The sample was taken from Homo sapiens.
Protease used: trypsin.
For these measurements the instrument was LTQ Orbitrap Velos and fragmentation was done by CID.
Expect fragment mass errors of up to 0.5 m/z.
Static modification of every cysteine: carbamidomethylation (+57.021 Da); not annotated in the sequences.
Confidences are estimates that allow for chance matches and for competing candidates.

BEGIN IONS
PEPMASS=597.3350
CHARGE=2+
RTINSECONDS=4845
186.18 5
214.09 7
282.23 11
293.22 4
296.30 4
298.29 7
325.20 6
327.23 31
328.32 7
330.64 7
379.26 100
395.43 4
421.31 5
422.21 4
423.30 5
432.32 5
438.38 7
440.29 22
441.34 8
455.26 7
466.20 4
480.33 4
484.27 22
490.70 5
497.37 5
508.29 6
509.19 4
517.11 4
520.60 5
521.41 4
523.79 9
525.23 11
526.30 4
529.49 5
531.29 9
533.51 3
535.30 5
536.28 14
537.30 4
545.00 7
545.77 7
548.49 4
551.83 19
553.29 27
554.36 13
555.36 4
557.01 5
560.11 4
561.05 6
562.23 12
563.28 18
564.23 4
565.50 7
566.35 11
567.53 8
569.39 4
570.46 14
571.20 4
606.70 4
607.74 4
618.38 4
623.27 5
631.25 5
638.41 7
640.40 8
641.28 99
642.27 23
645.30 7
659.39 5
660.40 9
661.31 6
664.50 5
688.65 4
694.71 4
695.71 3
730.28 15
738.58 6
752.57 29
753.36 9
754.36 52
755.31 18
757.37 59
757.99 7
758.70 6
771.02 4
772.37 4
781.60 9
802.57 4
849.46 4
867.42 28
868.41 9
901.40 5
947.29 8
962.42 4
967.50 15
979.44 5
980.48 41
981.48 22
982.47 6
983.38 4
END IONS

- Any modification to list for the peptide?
  Yes. Present: a heavy SILAC label on K12.

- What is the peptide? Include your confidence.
  1) NVLLLGEDGAGK[Label:13C(6)15N(2)] (0.99)

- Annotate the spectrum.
  186.18	a2
214.09	b2
327.23	b3
423.30	b4-NH3
440.29	b4
441.34	b4 iso1
455.26	y5
531.29	y11-H2O²⁺
535.30	b5-H2O
536.28	b5-NH3
537.30	b5-NH3 iso1
553.29	b5
554.36	b5 iso1
623.27	y7-H2O
641.28	y7
642.27	y7 iso1
754.36	y8
755.31	y8 iso1
849.46	y9-H2O
867.42	y9
868.41	y9 iso1
980.48	y10
981.48	y10 iso1

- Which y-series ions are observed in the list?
  y5, y7, y8, y9 and y10.